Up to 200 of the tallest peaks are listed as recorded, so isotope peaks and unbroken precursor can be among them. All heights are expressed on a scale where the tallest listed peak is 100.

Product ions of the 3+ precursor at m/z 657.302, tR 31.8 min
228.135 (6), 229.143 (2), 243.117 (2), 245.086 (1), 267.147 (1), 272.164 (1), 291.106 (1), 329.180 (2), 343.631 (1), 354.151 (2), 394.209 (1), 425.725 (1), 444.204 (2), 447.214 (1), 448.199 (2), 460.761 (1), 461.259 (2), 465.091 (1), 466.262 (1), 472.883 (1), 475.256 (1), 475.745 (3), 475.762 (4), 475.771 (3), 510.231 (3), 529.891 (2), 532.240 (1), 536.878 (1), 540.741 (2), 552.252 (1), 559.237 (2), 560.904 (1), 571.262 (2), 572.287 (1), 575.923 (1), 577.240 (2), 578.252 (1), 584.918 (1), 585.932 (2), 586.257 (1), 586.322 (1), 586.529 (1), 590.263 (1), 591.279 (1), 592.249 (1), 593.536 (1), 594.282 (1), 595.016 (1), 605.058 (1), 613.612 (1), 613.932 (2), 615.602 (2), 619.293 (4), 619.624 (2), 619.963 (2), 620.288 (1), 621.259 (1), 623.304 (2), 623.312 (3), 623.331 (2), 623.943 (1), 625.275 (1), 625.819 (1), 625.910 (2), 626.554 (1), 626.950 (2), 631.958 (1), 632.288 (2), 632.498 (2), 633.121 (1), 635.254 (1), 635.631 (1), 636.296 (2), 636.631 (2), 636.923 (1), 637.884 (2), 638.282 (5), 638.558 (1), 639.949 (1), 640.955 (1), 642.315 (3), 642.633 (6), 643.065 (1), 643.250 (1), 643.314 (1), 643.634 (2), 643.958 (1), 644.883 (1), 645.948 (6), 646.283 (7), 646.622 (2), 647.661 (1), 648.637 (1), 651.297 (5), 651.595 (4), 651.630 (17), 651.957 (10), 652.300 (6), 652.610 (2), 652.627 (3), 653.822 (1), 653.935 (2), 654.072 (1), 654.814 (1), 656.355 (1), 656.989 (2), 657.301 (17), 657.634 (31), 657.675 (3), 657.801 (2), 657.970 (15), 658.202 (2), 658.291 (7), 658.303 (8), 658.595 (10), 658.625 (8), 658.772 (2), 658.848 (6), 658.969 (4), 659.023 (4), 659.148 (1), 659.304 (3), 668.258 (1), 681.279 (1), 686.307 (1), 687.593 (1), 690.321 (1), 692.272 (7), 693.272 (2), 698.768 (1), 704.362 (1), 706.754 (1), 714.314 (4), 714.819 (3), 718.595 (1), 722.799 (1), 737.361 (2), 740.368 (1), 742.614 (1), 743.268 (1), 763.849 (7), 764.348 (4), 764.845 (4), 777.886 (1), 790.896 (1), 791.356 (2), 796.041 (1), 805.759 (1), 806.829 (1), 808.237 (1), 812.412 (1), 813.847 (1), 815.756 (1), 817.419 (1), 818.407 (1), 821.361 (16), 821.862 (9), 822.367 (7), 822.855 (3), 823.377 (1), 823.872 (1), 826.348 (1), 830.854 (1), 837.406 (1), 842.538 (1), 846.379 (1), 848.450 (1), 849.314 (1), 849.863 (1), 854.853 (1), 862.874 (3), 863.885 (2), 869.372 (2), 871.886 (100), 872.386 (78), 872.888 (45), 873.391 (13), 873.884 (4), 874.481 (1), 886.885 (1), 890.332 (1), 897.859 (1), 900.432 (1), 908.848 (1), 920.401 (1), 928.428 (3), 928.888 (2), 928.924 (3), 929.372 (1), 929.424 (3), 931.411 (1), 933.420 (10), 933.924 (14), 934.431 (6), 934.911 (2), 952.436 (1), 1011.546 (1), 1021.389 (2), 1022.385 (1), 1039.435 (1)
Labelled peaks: 448.199 y4, 577.240 y5 +E, 692.272 y6 +D, 1021.389 y9 +DDV, 714.314 y13++, 763.849 y14++ +V, 821.361 y15++ +D, 871.886 y16++ +T, 928.428 y17++ +I, 228.135 b2 +NI, 329.180 b3 +T, 444.204 b4 +D, 737.361 b7 +VGH, 425.725 b8++ +I, 475.256 b9++ +V, 559.237 y5-H2O, 862.874 y16-H2O++, 846.379 b16-NH3++, 651.297 precursor-H2O+++, 651.630 precursor-NH3+++, 657.301 precursor+++, 657.634 precursor+++ isotope, 657.970 precursor+++ 2nd isotope, 658.303 precursor+++ 3rd isotope, 693.272 y6 isotope, 714.819 y13++ isotope, 764.348 y14++ isotope, 764.845 y14++ 2nd isotope, 821.862 y15++ isotope, 822.367 y15++ 2nd isotope, 872.386 y16++ isotope, 872.888 y16++ 2nd isotope, 873.391 y16++ 3rd isotope, 928.924 y17++ isotope, 929.424 y17++ 2nd isotope, 1022.385 y9 isotope
Top candidate: NITDVGHIVDDVDEGEDK
Chance of being right: 99%
Not ruled out: n/a
Molecular formula: C81H128N22O35; Share of listed intensity explained: 56%

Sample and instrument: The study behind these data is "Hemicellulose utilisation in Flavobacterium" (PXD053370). The biological material was derived from Flavobacterium sp. F52. Sample conditions: material: whole cells; medium: minimal A medium with glucose. The proteins underwent trypsin digestion. Acquisition instrument: Orbitrap Fusion.